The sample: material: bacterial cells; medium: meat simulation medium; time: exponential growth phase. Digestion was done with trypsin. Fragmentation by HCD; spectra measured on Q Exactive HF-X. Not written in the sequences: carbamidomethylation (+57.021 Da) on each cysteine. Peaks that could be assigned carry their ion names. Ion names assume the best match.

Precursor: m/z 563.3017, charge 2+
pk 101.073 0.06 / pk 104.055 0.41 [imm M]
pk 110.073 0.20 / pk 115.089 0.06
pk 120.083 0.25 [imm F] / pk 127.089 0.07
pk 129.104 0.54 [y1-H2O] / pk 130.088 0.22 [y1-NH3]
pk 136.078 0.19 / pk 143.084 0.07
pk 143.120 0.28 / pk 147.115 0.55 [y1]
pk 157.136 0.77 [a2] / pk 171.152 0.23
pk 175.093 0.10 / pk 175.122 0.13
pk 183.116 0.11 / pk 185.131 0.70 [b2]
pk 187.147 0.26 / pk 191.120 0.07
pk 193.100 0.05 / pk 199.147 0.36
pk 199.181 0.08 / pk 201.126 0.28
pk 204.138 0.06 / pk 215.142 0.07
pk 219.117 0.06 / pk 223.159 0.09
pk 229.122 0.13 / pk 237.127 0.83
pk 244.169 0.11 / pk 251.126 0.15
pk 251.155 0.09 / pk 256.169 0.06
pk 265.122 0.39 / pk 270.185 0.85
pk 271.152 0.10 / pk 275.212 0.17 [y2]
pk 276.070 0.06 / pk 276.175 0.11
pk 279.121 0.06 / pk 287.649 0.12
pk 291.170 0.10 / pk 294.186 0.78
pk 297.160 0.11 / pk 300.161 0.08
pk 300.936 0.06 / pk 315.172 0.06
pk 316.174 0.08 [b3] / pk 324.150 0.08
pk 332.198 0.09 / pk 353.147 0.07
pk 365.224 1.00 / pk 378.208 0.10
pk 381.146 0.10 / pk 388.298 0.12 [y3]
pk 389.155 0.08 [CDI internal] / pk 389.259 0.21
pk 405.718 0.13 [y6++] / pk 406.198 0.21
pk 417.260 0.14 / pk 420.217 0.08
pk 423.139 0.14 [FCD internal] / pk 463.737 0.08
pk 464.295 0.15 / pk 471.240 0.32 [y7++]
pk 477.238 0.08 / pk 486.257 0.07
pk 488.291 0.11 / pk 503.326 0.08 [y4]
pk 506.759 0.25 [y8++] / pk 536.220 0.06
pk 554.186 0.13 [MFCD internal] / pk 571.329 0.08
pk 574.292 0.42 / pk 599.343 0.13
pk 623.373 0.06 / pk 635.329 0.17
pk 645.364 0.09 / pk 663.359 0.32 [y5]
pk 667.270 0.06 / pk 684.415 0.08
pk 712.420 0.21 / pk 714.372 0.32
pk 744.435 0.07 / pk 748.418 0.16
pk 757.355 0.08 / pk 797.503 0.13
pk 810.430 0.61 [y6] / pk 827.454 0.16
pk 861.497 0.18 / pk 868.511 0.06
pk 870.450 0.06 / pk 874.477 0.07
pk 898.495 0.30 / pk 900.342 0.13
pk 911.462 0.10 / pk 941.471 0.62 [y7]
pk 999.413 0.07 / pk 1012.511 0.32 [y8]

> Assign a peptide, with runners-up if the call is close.
LAMFCDIKK, probability 99%

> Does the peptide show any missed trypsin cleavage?
1 missed, following K8.